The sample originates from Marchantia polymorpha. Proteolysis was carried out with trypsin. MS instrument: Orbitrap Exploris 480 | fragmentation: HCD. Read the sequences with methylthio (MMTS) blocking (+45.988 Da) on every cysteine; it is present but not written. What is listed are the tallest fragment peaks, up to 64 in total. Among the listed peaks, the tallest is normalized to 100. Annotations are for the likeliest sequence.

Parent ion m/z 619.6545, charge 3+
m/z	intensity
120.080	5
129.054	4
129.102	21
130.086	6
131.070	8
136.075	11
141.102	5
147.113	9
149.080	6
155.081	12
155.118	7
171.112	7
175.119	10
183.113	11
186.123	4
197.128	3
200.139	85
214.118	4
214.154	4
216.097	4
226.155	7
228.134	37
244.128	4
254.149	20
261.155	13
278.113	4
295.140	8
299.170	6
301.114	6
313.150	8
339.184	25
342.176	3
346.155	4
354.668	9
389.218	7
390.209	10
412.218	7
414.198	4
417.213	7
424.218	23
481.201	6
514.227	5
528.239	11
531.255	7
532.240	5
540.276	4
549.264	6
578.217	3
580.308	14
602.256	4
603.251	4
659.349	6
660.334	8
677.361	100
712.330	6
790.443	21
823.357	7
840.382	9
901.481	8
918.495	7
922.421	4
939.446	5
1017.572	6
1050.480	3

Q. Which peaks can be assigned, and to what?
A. y6 = 677.361 | a2 = 200.139 | b2 = 228.134 | y6²⁺ = 339.184 | y3 = 424.218 | y7 = 790.443 | y1-H2O = 129.102 | internal PGV = 254.149 | y5 = 580.308 | y2 = 261.155 | internal PG = 155.081 | immonium Y = 136.075 | b5 = 528.239 | y1 = 147.113 | b8 = 840.382 | internal NPT = 313.150 | y8-NH3 = 901.481 | y6-NH3 = 660.334 | internal NPT-H2O = 295.140 | internal PGVY = 417.213 | internal PTNV = 412.218 | y8 = 918.495 | b8-NH3 = 823.357 | internal PGVYN = 531.255 | internal ADN = 301.114 | b3 = 299.170 | y9 = 1017.572 | y1-NH3 = 130.086 | b9 = 939.446 | b9-NH3 = 922.421 | internal TN = 216.097 | internal YN = 278.113 | y2-NH3 = 244.128 | internal NV-CO = 186.123 | internal PTNVQ = 540.276 | internal NV = 214.118 | b4 = 414.198 | internal NVQ = 342.176 | b10-NH3 = 1050.480

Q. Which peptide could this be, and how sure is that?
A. NIADNPTNVQLPGVYNK [0.99]

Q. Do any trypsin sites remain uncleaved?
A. The peptide contains none.

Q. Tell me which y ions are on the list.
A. y1, y2, y3, y5, y6, y7, y8 and y9.

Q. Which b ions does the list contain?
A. b2, b3, b4, b5, b8 and b9.